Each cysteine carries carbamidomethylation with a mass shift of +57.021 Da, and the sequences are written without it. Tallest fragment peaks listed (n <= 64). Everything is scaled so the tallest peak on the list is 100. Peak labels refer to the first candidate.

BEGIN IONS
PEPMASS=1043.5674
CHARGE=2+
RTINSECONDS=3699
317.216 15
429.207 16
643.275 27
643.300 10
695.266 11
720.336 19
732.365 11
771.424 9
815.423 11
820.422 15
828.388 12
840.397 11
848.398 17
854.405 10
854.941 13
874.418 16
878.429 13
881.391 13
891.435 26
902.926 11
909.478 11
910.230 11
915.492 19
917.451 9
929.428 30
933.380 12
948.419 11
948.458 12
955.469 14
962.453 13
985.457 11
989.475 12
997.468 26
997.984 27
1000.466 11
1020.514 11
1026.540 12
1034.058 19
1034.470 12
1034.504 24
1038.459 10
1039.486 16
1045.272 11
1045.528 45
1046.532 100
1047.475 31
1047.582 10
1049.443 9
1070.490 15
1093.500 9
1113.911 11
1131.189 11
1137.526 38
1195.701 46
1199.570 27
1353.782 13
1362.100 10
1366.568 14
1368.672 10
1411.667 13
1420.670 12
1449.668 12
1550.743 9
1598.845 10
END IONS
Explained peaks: 317.216: y3 +AVK | 1195.701: y12 | 1353.782: y14 +SA | 1598.845: y16 +NM | 891.435: b8 | 948.458: b9 +G | 1045.528: b10 +P | 854.941: y17-H2O^2 | 874.418: b8-NH3
Possible sequences: {"VLFQNMSAGPPSSLLQVAVK": "65%", "another sequence or form": "35%"}

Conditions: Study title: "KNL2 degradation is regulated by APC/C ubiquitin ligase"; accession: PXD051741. In terms of species, the sample is from Arabidopsis thaliana. Recorded for this sample: extract: IgG bead affinity purification, in-gel tryptic digest. Protein digestion was performed with trypsin. Instrument of acquisition: maXis.